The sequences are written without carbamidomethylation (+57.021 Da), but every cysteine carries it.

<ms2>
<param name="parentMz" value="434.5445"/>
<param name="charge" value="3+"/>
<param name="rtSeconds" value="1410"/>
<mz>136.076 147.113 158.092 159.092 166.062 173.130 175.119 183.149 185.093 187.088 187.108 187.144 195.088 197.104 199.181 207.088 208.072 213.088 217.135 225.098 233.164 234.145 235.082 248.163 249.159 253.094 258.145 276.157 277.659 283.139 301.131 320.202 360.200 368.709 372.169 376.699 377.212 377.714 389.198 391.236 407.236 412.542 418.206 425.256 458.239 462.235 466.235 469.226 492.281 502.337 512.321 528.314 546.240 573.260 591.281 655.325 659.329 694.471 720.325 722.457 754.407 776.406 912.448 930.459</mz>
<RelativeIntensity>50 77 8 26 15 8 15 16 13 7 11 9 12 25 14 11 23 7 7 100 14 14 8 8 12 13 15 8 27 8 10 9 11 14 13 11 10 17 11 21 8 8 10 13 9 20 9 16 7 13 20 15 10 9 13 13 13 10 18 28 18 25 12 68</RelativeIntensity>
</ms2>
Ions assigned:
mz,ion
147.11,y1 +K
276.16,y2 +E
462.24,y3 +W
591.28,y4 +E
720.33,y5 +E
930.46,y7 +PL
372.17,b3 +FSH
469.23,b4 +P
258.15,y2-H2O
912.45,y7-H2O
159.09,imm(W)
Call: FSHPLEEWEK
ID confidence: confident
Also possible: nothing close
Mass error: +2.2 ppm | Cleavages seen: 7 of 9 | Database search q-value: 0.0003 | Observed mass: 1300.612 Da | Stretches of unproven order: F1-H3

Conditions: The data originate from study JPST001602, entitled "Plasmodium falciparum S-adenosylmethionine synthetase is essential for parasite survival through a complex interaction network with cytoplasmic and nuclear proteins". Conditions of this sample: organism: Plasmodium falciparum; strain: NF54; extract: streptavidin pull-down of biotinylated proteins; method: nanoLC-MS/MS Orbitrap Exploris 480 DDA positive mode. The digesting enzyme was trypsin. MS2 fragmentation method: HCD.